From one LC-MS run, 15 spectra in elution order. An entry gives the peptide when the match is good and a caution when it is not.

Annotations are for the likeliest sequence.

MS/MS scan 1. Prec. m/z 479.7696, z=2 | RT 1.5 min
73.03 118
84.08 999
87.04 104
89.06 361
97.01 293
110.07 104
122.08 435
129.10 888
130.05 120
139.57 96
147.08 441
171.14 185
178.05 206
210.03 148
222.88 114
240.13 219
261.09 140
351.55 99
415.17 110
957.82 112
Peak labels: no assignments
Rank 1: no peptide assigned

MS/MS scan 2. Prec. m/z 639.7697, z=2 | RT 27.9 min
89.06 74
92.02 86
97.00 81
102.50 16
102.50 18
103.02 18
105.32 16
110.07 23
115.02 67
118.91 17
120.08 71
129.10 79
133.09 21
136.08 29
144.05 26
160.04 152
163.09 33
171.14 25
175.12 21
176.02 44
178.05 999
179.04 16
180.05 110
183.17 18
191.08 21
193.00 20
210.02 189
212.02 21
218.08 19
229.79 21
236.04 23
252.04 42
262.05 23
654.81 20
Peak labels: no assignments
Rank 1: not identified

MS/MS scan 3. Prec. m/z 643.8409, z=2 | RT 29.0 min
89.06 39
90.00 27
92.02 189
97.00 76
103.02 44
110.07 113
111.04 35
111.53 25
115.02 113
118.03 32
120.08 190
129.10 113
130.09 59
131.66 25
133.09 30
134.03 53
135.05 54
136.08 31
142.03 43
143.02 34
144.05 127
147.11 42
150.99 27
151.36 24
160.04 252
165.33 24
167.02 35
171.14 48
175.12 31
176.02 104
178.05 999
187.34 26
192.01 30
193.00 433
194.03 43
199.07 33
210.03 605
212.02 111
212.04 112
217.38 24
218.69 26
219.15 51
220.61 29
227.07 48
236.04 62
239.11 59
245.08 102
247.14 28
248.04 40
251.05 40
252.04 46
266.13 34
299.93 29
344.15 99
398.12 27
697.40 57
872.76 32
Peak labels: 147.11 -> y1 +K; 697.40 -> y6; 245.08 -> b2 +ED; 344.15 -> b3 +V; 129.10 -> y1-H2O; 130.09 -> y1-NH3; 227.07 -> b2-H2O; 110.07 -> immonium H; 120.08 -> immonium F
Rank 1: EDVFVHQTAIK (30%)

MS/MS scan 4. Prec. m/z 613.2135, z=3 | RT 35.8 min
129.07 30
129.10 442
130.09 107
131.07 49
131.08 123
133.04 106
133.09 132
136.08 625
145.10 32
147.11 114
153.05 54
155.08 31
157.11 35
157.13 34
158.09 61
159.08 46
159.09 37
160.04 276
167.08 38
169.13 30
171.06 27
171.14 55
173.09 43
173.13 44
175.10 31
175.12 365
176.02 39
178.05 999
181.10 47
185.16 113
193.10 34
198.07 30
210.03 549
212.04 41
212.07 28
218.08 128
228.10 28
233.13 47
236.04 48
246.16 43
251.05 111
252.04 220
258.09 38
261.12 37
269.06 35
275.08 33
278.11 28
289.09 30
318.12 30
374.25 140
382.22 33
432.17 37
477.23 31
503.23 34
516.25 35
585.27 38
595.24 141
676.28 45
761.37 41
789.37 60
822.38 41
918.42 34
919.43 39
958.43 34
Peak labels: no assignments
Rank 1: no reliable match

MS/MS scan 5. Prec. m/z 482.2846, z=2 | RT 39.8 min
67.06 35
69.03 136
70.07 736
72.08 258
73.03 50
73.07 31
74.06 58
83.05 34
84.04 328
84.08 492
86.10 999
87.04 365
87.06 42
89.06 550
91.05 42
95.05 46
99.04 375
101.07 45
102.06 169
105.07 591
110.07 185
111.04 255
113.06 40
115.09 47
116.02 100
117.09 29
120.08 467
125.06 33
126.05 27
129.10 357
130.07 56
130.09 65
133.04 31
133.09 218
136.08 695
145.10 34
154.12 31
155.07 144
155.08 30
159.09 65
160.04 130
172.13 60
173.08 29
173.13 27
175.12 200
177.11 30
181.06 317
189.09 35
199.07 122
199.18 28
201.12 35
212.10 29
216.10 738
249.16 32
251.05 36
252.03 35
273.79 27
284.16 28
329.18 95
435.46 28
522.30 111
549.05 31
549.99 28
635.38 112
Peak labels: no assignments
Rank 1: no confident match

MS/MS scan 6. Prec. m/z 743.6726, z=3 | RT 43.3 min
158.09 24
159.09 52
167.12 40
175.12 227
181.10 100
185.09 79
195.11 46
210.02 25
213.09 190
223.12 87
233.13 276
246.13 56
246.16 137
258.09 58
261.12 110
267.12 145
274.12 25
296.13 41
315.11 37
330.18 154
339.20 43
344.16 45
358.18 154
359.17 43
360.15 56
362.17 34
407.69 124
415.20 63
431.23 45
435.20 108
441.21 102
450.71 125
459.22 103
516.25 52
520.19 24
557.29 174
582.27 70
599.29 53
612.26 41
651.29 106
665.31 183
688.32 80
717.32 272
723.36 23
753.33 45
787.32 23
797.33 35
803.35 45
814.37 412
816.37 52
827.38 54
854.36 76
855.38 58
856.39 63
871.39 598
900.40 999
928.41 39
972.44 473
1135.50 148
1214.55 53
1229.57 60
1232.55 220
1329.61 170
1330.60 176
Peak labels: no assignments
Rank 1: no peptide assigned

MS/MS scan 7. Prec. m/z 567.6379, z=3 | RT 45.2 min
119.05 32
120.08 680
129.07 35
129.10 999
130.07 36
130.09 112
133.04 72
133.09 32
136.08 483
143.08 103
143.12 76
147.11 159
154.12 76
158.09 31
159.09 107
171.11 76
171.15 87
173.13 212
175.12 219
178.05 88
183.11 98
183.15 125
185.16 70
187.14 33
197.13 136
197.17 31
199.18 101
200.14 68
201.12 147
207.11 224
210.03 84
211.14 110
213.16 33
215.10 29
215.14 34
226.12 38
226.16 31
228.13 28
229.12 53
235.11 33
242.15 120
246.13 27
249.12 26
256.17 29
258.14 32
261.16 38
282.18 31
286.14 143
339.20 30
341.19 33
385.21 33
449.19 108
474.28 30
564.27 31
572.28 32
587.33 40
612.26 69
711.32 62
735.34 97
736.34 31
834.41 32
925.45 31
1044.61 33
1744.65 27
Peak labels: 147.11 -> y1 +K; 341.19 -> y3 +HG; 572.28 -> y6 +SGS; 735.34 -> y7 +Y; 834.41 -> y8 +V; 143.08 -> b2 +AA; 242.15 -> b3 +V; 129.10 -> y1-H2O; 130.09 -> y1-NH3; 136.08 -> immonium Y
Rank 1: AAVLGDLVQVYSGSHGK (85%)
Intensity explained: 34%; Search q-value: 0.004

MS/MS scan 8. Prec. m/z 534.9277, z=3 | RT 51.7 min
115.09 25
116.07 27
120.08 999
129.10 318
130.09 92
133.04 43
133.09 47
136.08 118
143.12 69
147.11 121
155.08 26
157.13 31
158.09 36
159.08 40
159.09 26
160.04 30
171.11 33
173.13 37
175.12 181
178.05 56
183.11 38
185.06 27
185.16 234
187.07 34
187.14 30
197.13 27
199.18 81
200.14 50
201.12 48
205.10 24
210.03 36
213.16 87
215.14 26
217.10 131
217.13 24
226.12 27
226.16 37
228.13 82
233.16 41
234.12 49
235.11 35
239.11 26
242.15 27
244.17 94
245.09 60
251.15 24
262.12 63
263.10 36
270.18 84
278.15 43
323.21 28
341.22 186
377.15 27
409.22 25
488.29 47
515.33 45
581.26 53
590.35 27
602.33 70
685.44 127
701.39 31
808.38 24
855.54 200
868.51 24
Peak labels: no assignments
Rank 1: no confident match

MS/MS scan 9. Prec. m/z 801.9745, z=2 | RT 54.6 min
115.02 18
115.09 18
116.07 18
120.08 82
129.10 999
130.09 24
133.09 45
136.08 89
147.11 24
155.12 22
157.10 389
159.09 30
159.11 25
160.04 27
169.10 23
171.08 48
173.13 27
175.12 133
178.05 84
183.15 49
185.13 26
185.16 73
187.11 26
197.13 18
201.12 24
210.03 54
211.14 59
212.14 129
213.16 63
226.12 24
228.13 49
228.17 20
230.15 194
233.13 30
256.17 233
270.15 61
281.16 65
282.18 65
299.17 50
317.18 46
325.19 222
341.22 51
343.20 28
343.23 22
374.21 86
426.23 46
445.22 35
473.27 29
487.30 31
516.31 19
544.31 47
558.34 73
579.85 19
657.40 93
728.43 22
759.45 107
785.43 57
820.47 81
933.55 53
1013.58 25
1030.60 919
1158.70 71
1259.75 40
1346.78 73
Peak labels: 147.11 -> y1 +K; 1158.70 -> y10; 579.85 -> y10++; 544.31 -> b5; 657.40 -> b6 +I; 728.43 -> b7 +A; 129.10 -> y1-H2O; 130.09 -> y1-NH3; 197.13 -> b2-H2O; 120.08 -> immonium F
Rank 1: TIMVVIAFNLTRPK (35%)

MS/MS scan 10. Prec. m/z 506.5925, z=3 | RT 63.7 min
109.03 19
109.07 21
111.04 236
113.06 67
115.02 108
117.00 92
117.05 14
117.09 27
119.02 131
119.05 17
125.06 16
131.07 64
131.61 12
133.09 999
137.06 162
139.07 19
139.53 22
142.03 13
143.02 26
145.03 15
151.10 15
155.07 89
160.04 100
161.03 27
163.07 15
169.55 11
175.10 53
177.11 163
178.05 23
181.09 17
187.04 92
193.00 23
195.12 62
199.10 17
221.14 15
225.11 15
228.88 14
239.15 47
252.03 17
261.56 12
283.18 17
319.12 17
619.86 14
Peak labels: no assignments
Rank 1: no confident match

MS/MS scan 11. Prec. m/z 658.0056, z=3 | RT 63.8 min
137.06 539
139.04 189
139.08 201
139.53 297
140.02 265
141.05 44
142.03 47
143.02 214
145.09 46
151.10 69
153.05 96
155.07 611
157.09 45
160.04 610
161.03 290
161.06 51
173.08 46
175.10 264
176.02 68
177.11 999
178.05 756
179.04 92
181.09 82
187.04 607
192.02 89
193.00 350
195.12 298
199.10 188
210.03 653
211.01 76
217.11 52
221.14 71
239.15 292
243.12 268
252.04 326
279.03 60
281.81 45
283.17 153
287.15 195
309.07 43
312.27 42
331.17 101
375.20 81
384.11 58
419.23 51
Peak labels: no assignments
Rank 1: none found

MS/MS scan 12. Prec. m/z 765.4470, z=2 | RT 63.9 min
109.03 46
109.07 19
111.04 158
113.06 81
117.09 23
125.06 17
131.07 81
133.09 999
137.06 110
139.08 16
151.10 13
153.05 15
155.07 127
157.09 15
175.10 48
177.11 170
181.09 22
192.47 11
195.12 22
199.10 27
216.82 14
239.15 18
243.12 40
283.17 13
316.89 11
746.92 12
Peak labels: no assignments
Rank 1: unidentified

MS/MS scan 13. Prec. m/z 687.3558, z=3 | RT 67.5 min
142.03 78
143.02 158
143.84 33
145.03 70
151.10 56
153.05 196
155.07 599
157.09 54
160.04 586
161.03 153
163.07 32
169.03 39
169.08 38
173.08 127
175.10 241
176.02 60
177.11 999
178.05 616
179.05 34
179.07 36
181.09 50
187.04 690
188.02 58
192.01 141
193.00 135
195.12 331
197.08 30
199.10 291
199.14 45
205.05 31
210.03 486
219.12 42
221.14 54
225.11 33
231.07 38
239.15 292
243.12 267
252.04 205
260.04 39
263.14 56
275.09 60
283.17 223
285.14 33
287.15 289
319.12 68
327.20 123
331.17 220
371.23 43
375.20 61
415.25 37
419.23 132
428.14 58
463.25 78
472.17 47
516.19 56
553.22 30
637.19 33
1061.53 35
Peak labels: no assignments
Rank 1: no reliable match

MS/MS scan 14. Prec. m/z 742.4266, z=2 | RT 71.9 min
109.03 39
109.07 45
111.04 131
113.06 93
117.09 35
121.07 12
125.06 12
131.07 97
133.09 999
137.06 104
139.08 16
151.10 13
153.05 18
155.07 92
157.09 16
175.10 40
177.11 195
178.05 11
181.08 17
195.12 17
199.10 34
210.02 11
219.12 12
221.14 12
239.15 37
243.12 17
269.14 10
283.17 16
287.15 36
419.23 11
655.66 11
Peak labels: no assignments
Rank 1: no confident match

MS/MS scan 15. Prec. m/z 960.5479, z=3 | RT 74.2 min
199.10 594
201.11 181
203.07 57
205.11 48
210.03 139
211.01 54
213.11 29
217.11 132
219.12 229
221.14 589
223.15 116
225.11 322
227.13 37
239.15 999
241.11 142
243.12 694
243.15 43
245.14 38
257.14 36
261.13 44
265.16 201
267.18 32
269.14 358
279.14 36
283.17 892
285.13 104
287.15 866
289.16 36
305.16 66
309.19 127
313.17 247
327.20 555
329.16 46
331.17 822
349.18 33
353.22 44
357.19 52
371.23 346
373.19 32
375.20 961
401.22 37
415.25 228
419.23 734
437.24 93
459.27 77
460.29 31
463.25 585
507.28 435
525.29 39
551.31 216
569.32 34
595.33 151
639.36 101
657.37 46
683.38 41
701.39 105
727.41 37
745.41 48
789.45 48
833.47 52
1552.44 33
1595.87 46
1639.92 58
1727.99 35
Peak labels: no assignments
Rank 1: unassigned

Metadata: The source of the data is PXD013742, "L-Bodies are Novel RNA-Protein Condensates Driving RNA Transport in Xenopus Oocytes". Sampled organism(s): Xenopus laevis. The study isolates L-bodies, RNA-protein condensates involved in RNA localization in Xenopus oocytes, and characterizes their proteome. Cross-linked stage II oocyte lysate was separated by size-exclusion chromatography, and void-volume fraction pools were immunoprecipitated with antibodies against an hnRNP protein or Staufen, or with control IgG, for LC-MS/MS. Recorded for this sample: material: oocyte lysate, cross-linked, size-exclusion void-volume fractions; time: stage II oocyte. The protein sample was treated with trypsin for digestion. For these measurements the instrument was Q Exactive.